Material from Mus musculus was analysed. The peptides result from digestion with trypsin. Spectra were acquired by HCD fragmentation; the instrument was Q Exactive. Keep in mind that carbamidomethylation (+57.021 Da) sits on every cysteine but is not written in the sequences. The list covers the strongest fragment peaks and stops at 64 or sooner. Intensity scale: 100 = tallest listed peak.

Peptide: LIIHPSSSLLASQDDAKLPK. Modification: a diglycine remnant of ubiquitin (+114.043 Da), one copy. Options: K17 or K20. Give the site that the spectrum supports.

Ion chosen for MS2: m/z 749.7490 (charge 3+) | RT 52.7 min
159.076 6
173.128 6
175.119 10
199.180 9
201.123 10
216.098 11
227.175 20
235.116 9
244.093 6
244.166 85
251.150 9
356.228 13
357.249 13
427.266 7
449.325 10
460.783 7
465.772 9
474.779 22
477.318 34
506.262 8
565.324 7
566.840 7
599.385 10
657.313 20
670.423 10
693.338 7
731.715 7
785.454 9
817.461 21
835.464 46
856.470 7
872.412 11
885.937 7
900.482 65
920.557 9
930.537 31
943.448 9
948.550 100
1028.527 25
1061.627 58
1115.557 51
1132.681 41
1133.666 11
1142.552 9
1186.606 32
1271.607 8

The site is K17, and the peptide is written LIIHPSSSLLASQDDAK[GG]LPK. Judged by y2 at 244.166 and y3 at 357.249, the fit is to K17 and not to K20.

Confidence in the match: high
Peak annotations:
- 159.076: int AS
- 173.128: int SL-CO
- 199.180: a2
- 201.123: int SL
- 216.098: int SQ
- 227.175: b2
- 244.093: int QD
- 244.166: y2
- 251.150: int IH
- 356.228: int K[GG]L
- 357.249: y3
- 427.266: int AK[GG]L
- 449.325: a4
- 465.772: b9-H2O(2+)
- 474.779: b9(2+)
- 477.318: b4
- 506.262: y8-NH3(2+)
- 566.840: b11(2+)
- 599.385: y4
- 670.423: y5
- 785.454: y6
- 817.461: b8-H2O
- 835.464: b8
- 900.482: y7
- 920.557: a9
- 930.537: b9-H2O
- 948.550: b9
- 1028.527: y8
- 1061.627: b10
- 1115.557: y9
- 1132.681: b11
- 1186.606: y10